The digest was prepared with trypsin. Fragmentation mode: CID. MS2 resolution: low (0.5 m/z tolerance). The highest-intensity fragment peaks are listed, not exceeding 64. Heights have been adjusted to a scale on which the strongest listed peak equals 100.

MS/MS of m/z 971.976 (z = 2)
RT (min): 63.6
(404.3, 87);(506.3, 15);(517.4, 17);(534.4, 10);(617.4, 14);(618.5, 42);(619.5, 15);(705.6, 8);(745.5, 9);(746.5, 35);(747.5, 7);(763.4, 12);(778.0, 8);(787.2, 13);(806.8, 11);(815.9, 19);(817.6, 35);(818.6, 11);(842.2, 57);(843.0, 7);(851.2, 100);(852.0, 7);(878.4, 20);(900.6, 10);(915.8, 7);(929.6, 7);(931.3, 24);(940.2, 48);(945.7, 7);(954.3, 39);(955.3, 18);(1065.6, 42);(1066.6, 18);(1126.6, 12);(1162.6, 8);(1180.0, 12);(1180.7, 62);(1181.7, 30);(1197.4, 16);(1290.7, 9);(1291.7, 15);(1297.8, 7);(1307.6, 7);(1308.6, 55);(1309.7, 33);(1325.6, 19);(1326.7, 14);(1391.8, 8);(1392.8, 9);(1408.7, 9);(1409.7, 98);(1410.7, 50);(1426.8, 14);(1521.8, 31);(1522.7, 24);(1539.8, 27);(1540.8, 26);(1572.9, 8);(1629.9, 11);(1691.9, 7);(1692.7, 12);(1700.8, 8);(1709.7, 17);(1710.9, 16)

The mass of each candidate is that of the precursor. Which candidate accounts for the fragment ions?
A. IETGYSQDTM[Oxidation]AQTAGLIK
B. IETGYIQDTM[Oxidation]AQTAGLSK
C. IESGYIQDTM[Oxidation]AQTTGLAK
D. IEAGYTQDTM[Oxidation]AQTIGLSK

D = IEAGYTQDTM[Oxidation]AQTIGLSK. Matched b and y ions per candidate: 3 for A, 6 for B, 3 for C and 26 for D.

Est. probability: 99%
Annotated peaks: 851.2 is y16²⁺, 1409.7 is y13, 404.3 is y4, 1180.7 is y11, 842.2 is y16-H2O²⁺, 1308.6 is y12, 1410.7 is y13 13C, 1065.6 is y10, 618.5 is y6, 817.6 is y8, 746.5 is y7, 1309.7 is y12 13C, 1521.8 is b14-H2O, 1181.7 is y11 13C, 1539.8 is b14, 1540.8 is b14 13C, 878.4 is b8, 1325.6 is b12, 1066.6 is y10 13C, 1709.7 is b16, 517.4 is y5, 1710.9 is b16 13C, 1291.7 is y12-NH3, 619.5 is y6 13C, 506.3 is a5, 617.4 is b6-H2O, 1326.7 is b12 13C, 1426.8 is b13, 787.2 is y14²⁺, 1126.6 is b10, 763.4 is b7, 1692.7 is b16-NH3, 818.6 is y8 13C, 1629.9 is y15, 534.4 is b5, 1392.8 is y13-NH3, 1408.7 is b13-H2O, 1290.7 is y12-H2O, 745.5 is b7-H2O, 705.6 is y13²⁺, 1572.9 is y14, 1162.6 is y11-H2O, 1391.8 is y13-H2O, 1700.8 is y16, 778.0 is y14-H2O²⁺, 1691.9 is b16-H2O, 1307.6 is b12-H2O, 747.5 is y7 13C, 1297.8 is a12, 915.8 is y17²⁺